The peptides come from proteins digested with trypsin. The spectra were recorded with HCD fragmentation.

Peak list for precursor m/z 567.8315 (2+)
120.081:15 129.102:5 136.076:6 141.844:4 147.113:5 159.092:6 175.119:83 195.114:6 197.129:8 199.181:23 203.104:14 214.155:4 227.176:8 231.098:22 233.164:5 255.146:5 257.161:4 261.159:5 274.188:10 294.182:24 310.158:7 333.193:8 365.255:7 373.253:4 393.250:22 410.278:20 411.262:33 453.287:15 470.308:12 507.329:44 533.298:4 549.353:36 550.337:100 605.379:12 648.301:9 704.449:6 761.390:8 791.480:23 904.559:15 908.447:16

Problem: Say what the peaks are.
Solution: 120.08: immonium F; 175.12: y1; 203.10: a2; 231.10: b2; 605.38: y5; 704.45: y6; 791.48: y7; 904.56: y8

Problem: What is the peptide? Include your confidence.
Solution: TEISVGILFR (confidence 0.99)

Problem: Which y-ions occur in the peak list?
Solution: y1, y5, y6, y7 and y8.

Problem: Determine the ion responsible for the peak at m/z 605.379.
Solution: The ion y5 accounts for m/z 605.379: the last 5 residues (GILFR), charge 1+.

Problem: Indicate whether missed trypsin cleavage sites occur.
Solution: No missed cleavages.

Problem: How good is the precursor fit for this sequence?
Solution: The deviation from the calculated m/z of 567.8295 is +3.5 ppm.